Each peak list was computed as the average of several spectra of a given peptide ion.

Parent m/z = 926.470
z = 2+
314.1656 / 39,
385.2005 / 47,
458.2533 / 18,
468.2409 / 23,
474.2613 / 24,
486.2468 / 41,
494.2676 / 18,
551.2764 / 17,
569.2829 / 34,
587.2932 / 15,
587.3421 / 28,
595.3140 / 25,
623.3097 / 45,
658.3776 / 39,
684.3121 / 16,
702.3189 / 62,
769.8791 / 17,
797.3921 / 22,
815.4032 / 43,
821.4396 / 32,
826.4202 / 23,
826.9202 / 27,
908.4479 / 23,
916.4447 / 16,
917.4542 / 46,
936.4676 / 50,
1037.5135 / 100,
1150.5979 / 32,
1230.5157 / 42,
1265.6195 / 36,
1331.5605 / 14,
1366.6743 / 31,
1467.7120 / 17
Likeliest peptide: AELATTDITDYALDALR
Confidence: 0.99
Alternatives: -
Modified residues: none | Theoretical neutral mass: 1850.9262 Da | Share of listed intensity explained: 79% | Bond coverage: 12 of 16
Fragment ions: 474.2613 is y4, 587.3421 is y5 +L, 658.3776 is y6 +A, 821.4396 is y7 +Y, 936.4676 is y8 +D, 1037.5135 is y9 +T, 1150.5979 is y10 +I, 1366.6743 is y12 +TD, 1467.7120 is y13 +T, 769.8791 is y14²⁺ +A, 826.4202 is y15²⁺ +L, 314.1656 is b3 +AEL, 385.2005 is b4 +A, 486.2468 is b5 +T, 587.2932 is b6 +T, 702.3189 is b7 +D, 815.4032 is b8 +I, 916.4447 is b9 +T, 468.2409 is b5-H2O, 569.2829 is b6-H2O, 684.3121 is b7-H2O, 797.3921 is b8-H2O, 458.2533 is a5, 917.4542 is prec-H2O²⁺, 826.9202 is y15²⁺+i

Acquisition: Sampled organism(s): Zea mays. The technique used to fragment the peptides was CID.